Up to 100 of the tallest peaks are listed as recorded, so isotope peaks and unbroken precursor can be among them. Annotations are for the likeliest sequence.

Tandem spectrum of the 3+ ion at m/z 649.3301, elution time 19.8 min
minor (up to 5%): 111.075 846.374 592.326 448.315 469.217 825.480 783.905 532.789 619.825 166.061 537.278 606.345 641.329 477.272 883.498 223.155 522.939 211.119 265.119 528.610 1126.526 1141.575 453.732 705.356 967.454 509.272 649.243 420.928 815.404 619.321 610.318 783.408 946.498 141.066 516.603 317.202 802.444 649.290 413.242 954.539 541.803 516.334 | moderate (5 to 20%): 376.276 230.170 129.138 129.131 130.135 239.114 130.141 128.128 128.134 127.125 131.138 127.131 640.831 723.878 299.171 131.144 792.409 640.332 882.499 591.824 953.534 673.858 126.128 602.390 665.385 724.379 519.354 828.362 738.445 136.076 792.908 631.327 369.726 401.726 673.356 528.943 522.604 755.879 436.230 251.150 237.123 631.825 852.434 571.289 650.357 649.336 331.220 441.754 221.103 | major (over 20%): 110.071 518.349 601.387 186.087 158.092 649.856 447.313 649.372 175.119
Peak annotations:
- y1 +K(+229.16), 376.276
- y2 +A, 447.313
- y3 +A, 518.349
- y4 +M(+15.99), 665.385
- y5 +H, 802.444
- y5^2, 401.726
- y7 +GS, 946.498
- y8^2 +A, 509.272
- y11^2 +YTQ, 705.356
- y12^2 +T, 755.879
- b2 +NA, 186.087
- b3 +I, 299.171
- b4 +H, 436.230
- b5 +T, 537.278
- y4-CH4SO, 601.387
- y5-CH4SO, 738.445
- y5-CH4SO^2, 369.726
- y6-CH4SO, 825.480
- y7-CH4SO, 882.499
- y8-CH4SO, 953.534
- y8-CH4SO^2, 477.272
- y11-CH4SO^2, 673.356
- y12-CH4SO^2, 723.878
- y13-H2O^2, 815.404
- b11-H2O, 1126.526
- a2, 158.092
- int. HT-CO, 211.119
- int. HT-H2O, 221.103
- int. IH-CO, 223.155
- int. TY-CO, 237.123
- int. HT, 239.114
- int. IH, 251.150
- int. TY, 265.119
- immonium H, 110.071
- immonium Y, 136.076
- cleaved tag, 230.170
- reporter, 126.128
- reporter, 127.125
- reporter, 127.131
- reporter, 128.128
- reporter, 128.134
- reporter, 129.131
- reporter, 129.138
- reporter, 130.135
- reporter, 130.141
- reporter, 131.138
- reporter, 131.144
- immonium H+i, 111.075
- y2+i, 448.315
- y3+i, 519.354
- y4-CH4SO+i, 602.390
- y11-CH4SO^2+i, 673.858
- y12-CH4SO^2+i, 724.379
- y7-CH4SO+i, 883.498
- y8-CH4SO+i, 954.539
Best candidate: NAIHTYTQAGSHM(+15.99)AAK(+229.16), secure, 99%
Modified residues: oxidation on M13 and a TMT 6/10/11-plex tag on K16
Calculated mass: 1944.9679 Da
Precursor error: +0.3 ppm
Share of listed intensity explained: 70%
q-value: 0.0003
Organism: Mus musculus
Precursor neutral mass: 1944.968 Da

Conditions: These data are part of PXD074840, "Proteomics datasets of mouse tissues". In terms of species, the sample is from Mus musculus. Digest: trypsin. How were the spectra acquired? On Orbitrap Exploris 240, using HCD.